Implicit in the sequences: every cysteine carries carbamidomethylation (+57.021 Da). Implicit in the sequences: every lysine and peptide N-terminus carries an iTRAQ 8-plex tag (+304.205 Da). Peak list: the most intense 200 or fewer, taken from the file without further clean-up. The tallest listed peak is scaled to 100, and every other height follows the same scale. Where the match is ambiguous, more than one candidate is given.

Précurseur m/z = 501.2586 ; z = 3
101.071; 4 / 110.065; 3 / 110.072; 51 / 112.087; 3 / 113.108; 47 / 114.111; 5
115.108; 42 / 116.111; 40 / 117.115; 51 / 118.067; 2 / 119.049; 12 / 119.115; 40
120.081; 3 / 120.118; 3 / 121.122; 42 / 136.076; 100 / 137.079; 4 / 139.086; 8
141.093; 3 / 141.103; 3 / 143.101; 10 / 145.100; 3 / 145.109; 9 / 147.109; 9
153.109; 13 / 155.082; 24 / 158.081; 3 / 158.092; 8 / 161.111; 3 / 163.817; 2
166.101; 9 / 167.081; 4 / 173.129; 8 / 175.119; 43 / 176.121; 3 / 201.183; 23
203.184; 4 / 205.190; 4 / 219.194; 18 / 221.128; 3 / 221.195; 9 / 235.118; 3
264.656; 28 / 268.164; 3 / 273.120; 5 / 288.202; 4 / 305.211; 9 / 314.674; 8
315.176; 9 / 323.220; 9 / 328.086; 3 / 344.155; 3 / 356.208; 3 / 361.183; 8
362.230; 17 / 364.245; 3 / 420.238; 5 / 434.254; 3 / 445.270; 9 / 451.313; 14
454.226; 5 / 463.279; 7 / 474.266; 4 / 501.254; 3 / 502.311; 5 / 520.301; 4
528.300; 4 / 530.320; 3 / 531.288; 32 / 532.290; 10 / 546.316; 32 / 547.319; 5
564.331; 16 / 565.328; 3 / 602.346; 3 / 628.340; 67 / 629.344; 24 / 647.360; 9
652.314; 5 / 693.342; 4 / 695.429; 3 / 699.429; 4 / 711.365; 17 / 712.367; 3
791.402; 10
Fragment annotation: y1 +R = 175.119; y3 +AD = 361.183; y4 +I = 474.266; y5 +G = 531.288; y6 +P = 628.340; y6++ = 314.674; y7 +Y = 791.402; b1 +G = 362.230; b2 +T = 463.279; b3 +T = 564.331; b4 +M(+15.99) = 711.365; y1-NH3 = 158.092; y2-NH3 = 273.120; y3-NH3 = 344.155; b2-H2O = 445.270; b3-H2O = 546.316; b4-CH4SO = 647.360; parent+++ = 501.254; PG internal = 155.082; PGI internal = 268.164; PGIAD internal = 454.226; immonium R-NH3 = 112.087; immonium Y = 136.076; cleaved tag = 305.211; reporter ion = 113.108; reporter ion = 114.111; reporter ion = 115.108; reporter ion = 116.111; reporter ion = 117.115; reporter ion = 119.115; reporter ion = 120.118; reporter ion = 121.122; immonium Y 13C = 137.079; y1 13C = 176.121; y5 13C = 532.290; b3-H2O 13C = 547.319; y6 13C = 629.344; b4 13C = 712.367
Ranking:
* GTTM(+15.99)YPGIADR (very high)
Molecular formula: C57[13C]7H104N17[15N]O21S; Bonds covered: 9 of 10; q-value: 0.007; Observed mass: 1500.754 Da; Order not shown by the fragments: A9-D10

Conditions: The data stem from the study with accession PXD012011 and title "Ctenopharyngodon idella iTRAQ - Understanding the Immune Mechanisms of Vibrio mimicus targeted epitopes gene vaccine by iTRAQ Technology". Biological source: Ctenopharyngodon idella. Grass carp were immunised with a targeted-epitope gene vaccine against Vibrio mimicus and the host proteome was compared with a control using iTRAQ labelling. The samples were the same as those used for RNA sequencing. Proteins were cut into peptides with trypsin. The mass spectrometer used for acquisition was Q Exactive.